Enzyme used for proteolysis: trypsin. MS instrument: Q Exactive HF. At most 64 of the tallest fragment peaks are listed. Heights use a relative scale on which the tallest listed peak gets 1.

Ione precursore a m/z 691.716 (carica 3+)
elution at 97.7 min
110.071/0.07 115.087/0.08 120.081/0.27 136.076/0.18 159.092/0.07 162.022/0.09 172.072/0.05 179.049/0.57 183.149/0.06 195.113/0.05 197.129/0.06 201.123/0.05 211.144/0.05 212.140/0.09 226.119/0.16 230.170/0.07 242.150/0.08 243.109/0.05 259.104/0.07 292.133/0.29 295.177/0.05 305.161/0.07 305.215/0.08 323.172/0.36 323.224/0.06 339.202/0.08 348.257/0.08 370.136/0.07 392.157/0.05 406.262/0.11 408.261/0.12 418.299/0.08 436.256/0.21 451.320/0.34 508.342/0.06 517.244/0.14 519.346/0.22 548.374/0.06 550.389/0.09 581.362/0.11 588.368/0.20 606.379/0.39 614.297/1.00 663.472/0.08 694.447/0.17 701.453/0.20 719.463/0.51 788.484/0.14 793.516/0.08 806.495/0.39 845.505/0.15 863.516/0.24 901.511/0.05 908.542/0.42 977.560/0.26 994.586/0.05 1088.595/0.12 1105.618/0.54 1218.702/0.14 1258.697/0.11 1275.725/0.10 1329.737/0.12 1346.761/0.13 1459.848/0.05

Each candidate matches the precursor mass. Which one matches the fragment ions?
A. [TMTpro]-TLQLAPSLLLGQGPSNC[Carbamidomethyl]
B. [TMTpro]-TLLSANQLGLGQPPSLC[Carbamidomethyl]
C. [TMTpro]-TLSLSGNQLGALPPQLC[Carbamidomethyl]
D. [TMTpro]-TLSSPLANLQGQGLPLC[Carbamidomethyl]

The answer is [TMTpro]-TLSLSGNQLGALPPQLC[Carbamidomethyl], option C.

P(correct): 99%
Annotation:
ion	m/z
y5	614.297
y1	179.049
b8	1105.618
b4	719.463
b5	806.495
b3	606.379
internal PPQ	323.172
y2	292.133
b7	977.560
b6	863.516
b2	519.346
internal LPPQ	436.256
b4-H2O	701.453
b3-H2O	588.368
internal PQ	226.119
b6-H2O	845.505
b9	1218.702
b5-H2O	788.484
y4	517.244
b11	1346.761
b8-NH3	1088.595
b11-NH3	1329.737
b1	406.262
b10-NH3	1258.697
b10	1275.725
internal PQL	339.202
intact tag	305.215
internal QL	242.150
internal SGN	259.104
internal LP-CO	183.149
internal LP	211.144
internal PP	195.113
b12	1459.848
internal NQ	243.109
internal LS	201.123
internal GN	172.072